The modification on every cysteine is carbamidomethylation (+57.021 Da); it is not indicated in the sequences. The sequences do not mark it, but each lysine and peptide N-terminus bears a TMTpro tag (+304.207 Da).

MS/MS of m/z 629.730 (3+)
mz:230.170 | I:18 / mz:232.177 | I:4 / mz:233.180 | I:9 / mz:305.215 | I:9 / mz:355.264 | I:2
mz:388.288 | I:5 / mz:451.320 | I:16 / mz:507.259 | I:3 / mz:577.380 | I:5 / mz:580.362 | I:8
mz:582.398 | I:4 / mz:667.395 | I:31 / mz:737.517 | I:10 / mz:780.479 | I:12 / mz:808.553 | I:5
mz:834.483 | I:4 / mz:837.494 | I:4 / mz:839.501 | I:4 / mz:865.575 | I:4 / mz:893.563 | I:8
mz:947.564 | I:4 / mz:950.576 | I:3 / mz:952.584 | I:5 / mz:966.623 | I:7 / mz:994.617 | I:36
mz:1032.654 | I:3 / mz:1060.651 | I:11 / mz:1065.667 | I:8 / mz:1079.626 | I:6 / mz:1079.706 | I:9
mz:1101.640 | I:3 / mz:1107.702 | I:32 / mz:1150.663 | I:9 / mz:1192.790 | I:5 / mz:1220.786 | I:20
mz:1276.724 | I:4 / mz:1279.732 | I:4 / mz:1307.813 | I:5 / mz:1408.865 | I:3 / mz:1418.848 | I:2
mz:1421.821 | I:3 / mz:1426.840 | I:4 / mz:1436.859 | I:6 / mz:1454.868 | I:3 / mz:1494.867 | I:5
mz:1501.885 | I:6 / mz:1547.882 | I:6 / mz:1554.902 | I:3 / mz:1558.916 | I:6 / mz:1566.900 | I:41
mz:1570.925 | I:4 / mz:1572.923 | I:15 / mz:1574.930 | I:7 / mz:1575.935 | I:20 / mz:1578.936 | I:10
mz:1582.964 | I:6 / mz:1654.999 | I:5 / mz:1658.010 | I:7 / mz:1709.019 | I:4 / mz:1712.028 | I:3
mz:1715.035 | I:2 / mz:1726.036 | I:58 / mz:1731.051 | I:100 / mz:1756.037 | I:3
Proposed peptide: KAGELISEK
Confidence in the match: favoured, 70%
Could also be: KAGEILSEK, outside chance, 30%
Leucine and isoleucine cannot be told apart here.
Observed mass: 1886.168 Da
Annotation under the best match: y1 451.320 | y2 580.362 | y3 667.395 | y4 780.479 | y5 893.563 | y7 1079.626 | y8 1150.663 | b1 737.517 | b2 808.553 | b3 865.575 | b4 994.617 | b5 1107.702 | b6 1220.786 | b7 1307.813 | b8 1436.859 | b8-H2O 1418.848 | a4 966.623 | a5 1079.706 | a6 1192.790 | a8 1408.865 | whole tag 305.215

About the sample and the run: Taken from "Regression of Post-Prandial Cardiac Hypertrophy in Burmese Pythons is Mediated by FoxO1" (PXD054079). Sample: Python bivittatus. The sample: material: heart ventricle tissue; mixed: pooled feeding timepoints (TMT multiplex). The protease used was trypsin. Instrument: Q Exactive HF-X. Where isotope peaks gave a fragment's charge, it was converted to its singly charged m/z.